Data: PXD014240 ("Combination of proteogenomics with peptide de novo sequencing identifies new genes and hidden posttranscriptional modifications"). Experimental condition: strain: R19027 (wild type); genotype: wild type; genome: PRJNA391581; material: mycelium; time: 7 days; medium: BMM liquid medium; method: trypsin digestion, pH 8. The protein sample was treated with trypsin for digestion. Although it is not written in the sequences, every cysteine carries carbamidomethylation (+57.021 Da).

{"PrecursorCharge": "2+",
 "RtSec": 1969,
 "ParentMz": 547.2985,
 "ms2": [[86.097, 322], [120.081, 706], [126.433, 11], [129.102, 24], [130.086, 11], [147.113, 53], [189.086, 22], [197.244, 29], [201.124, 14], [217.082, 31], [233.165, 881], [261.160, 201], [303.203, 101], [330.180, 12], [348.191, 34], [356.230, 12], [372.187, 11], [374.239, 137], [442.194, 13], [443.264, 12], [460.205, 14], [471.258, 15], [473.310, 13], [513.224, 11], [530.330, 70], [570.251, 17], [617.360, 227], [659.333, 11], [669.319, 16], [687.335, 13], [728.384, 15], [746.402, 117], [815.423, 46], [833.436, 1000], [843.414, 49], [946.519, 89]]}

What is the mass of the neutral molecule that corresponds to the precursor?
It is 1092.582 Da, since (m/z − 1.00728) × 2 gives that value.

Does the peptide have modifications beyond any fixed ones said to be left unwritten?
The answer is no.

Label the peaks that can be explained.
147.113 is y1 +K, 303.203 is y3 +GV, 374.239 is y4 +A, 473.310 is y5 +V, 530.330 is y6 +G, 617.360 is y7 +S, 746.402 is y8 +E, 833.436 is y9 +S, 946.519 is y10 +L, 261.160 is b2 +FL, 348.191 is b3 +S, 129.102 is y1-H2O, 130.086 is y1-NH3, 356.230 is y4-H2O, 815.423 is y9-H2O, 330.180 is b3-H2O, 233.165 is a2, 189.086 is internal SE-CO, 201.124 is internal LS, 217.082 is internal SE, 86.097 is L/I immonium, 120.081 is F immonium

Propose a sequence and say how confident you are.
* FLSESGVAGVK, firm

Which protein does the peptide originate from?
Alpha-galactosidase (SMACR_05810, A0A8S8ZLT1), residues 481 to 491.